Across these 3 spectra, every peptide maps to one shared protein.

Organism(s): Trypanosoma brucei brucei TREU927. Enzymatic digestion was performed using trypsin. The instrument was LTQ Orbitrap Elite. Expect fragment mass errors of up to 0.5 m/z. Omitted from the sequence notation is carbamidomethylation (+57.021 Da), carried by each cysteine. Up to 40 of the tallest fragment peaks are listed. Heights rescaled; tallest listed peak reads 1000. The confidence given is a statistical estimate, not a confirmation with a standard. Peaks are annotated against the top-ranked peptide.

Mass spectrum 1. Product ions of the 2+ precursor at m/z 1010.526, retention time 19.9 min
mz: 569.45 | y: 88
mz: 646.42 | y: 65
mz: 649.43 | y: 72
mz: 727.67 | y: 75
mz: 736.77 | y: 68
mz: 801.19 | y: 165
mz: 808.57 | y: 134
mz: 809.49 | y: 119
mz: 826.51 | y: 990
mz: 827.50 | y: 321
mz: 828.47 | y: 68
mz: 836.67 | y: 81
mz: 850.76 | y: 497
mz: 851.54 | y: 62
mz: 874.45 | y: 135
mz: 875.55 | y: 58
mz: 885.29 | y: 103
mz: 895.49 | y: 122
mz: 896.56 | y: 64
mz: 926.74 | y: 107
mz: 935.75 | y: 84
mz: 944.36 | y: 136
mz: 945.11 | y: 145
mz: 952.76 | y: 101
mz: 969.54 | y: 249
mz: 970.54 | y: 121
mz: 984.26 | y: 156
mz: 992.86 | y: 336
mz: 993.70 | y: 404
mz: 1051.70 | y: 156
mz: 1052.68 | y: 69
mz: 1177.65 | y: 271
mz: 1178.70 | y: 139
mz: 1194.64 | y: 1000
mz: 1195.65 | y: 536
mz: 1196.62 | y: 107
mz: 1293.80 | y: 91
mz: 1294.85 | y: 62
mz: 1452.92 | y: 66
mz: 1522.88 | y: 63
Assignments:
y11: 1194.64
b8: 826.51
y11 iso1: 1195.65
b16++: 850.76
b8 iso1: 827.50
y11-NH3: 1177.65
y9: 969.54
b15++: 801.19
b10: 1051.70
y11-NH3 iso1: 1178.70
b8-H2O: 808.57
y9 iso1: 970.54
y12: 1293.80
b5: 569.45
b10 iso1: 1052.68
y15: 1522.88
y12 iso1: 1294.85
Rank 1: KQQLASAVPQPSHVEVSTN (confidence 99%)

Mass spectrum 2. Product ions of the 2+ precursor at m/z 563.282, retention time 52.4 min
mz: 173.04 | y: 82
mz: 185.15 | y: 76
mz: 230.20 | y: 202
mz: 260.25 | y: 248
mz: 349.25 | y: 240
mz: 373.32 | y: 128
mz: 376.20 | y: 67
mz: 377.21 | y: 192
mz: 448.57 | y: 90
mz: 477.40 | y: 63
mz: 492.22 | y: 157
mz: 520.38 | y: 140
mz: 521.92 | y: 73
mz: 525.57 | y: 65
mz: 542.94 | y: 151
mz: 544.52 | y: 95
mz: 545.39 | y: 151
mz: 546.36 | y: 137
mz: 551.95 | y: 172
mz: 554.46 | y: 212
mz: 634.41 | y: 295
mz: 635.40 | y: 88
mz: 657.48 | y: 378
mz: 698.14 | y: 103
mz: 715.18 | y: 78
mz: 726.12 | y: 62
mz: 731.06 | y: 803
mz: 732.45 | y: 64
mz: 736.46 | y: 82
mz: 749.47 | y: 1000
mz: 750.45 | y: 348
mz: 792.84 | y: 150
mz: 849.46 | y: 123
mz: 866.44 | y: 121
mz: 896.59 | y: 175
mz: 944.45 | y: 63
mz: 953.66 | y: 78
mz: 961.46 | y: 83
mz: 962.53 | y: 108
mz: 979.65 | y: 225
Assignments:
y6: 749.47
y6 iso1: 750.45
y5: 634.41
y2: 260.25
a4: 349.25
precursor-H2O++: 554.46
b3: 230.20
b4: 377.21
y7: 896.59
b5: 492.22
y4: 520.38
y3: 373.32
b8-NH3: 849.46
b8: 866.44
b9-NH3: 962.53
y5 iso1: 635.40
b9-H2O: 961.46
b2: 173.04
y8: 953.66
y6-NH3: 732.45
y8++: 477.40
Rank 1: DGGFDNFILK (confidence 99%)

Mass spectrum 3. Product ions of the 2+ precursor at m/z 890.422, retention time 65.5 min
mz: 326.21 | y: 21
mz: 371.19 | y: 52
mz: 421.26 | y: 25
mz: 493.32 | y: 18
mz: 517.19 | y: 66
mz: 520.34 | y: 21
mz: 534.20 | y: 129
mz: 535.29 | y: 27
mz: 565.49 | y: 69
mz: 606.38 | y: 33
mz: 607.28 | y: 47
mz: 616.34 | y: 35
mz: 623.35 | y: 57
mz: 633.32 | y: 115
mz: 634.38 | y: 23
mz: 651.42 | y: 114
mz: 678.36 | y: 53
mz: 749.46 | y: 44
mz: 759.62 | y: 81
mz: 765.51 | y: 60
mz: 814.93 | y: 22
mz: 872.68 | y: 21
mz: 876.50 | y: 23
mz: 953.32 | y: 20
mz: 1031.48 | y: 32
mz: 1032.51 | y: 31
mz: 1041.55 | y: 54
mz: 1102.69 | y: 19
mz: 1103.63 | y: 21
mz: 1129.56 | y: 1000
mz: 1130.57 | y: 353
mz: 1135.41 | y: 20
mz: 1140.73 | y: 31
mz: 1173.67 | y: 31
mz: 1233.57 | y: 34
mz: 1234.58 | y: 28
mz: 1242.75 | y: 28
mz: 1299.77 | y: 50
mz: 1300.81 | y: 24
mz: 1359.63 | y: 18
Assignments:
y9: 1129.56
y9 iso1: 1130.57
b6-H2O: 633.32
b6: 651.42
y13++: 759.62
y9++: 565.49
a6: 623.35
y5: 678.36
y11: 1299.77
y4: 607.28
y6: 749.46
b9: 1031.48
b11: 1173.67
y10: 1242.75
y3: 421.26
y11 iso1: 1300.81
b5-H2O: 520.34
b10: 1102.69
b12: 1359.63
Rank 1: YVSMGLPPWAAWCNK (confidence 99%)

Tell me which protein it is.
39S ribosomal protein L28, mitochondrial (Tb06.4F7.280, Q586A2).

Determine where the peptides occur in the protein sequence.
YVSMGLPPWAAWCNK (34-48), DGGFDNFILK (133-142), KQQLASAVPQPSHVEVSTN (223-241).

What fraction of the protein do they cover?
44 of its 241 residues (18%).